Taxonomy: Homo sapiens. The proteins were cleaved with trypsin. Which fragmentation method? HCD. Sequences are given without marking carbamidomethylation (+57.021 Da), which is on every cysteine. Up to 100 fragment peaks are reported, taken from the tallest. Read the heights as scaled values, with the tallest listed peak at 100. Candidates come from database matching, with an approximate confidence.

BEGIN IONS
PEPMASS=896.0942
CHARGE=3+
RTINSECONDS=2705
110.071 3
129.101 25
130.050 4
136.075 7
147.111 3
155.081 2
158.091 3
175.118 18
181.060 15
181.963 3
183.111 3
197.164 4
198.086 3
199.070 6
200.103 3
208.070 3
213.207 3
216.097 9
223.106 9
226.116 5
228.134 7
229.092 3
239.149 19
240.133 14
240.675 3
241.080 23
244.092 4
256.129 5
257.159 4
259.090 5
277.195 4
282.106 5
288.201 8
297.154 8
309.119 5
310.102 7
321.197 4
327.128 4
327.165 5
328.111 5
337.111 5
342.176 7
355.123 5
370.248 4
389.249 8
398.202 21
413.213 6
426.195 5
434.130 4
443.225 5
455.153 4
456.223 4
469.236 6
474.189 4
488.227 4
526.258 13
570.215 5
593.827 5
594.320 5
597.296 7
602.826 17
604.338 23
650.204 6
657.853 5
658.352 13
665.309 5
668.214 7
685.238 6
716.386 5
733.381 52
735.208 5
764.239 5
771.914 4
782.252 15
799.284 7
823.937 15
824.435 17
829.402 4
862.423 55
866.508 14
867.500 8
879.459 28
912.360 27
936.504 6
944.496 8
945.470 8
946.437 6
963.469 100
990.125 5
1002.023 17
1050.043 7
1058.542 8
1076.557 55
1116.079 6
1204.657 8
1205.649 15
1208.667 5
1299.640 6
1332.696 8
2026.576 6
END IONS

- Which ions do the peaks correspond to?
  y1	175.118
y2	288.201
y3	389.249
y5	604.338
y6	733.381
y7	862.423
y8	963.469
y9	1076.557
y10	1204.657
y10^2	602.826
y11	1332.696
y12^2	716.386
y14^2	823.937
y16^2	944.496
y18^2	1058.542
b2	199.070
b3	328.111
b6	685.238
b7	799.284
b8	912.360
y1-NH3	158.091
y8-H2O	945.470
y8-NH3	946.437
y10-H2O^2	593.827
y10-NH3^2	594.320
y11-H2O^2	657.853
y11-NH3^2	658.352
y13-NH3^2	771.914
y15-NH3^2	879.459
y18-NH3^2	1050.043
b2-H2O	181.060
b3-H2O	310.102
b6-NH3	668.214
b7-NH3	782.252
QS-H2O internal	198.086
QS internal	216.097
NL internal	228.134
NN internal	229.092
EE-H2O internal	241.080
EN internal	244.092
QK internal	257.159
EE internal	259.090
NNL internal	342.176
NLQS internal	443.225
y14^2 13C	824.435

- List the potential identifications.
  [-17.0265]-QSEENNNLQSQVQKLTEENTTLR - secure

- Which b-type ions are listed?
  b2, b3, b6, b7 and b8.

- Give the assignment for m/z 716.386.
  What appears at m/z 716.386 is y12^2, namely the last 12 residues (VQKLTEENTTLR), charge 2+.